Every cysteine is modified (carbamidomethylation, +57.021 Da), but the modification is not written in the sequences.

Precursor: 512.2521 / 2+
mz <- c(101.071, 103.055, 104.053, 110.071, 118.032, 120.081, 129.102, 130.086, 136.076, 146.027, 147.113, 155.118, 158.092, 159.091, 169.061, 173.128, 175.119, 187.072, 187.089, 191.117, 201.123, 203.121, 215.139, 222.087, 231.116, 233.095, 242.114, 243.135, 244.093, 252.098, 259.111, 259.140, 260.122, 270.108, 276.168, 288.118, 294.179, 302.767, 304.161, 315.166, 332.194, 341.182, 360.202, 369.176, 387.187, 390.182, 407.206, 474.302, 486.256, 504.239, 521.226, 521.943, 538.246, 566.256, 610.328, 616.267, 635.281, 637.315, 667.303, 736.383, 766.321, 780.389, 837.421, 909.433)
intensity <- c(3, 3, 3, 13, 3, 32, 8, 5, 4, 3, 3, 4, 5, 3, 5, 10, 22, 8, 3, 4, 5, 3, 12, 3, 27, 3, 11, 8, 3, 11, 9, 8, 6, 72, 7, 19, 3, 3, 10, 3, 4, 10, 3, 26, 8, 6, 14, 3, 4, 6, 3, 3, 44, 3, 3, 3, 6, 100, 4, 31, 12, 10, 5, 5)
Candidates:
* [Formyl]-SATVVMMTR - 0.90
Mods: formylation on the N-terminus
Elemental formula: C41H74N12O14S2
Bond coverage: 7 of 8
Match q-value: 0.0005
Order taken from the database: S1-A2
Assigned peaks: 637.32 y5; 270.11 b3-18; 538.25 y4; 736.38 y6; 231.12 VM internal; 369.18 b4-18; 175.12 y1; 288.12 b3; 407.21 y3; 173.13 TV-28 internal; 387.19 b4; 259.14 y2-17; 187.07 b2; 276.17 y2; 390.18 y3-17; 260.12 a3; 158.09 y1-17; 169.06 b2-18; 201.12 TV internal; 486.26 b5; 203.12 VM-28 internal; 233.10 MT internal; 104.05 imm(M)

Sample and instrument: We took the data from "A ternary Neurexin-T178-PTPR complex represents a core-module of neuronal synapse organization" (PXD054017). The study covers Mus musculus and Rattus norvegicus. Digestion was done with trypsin.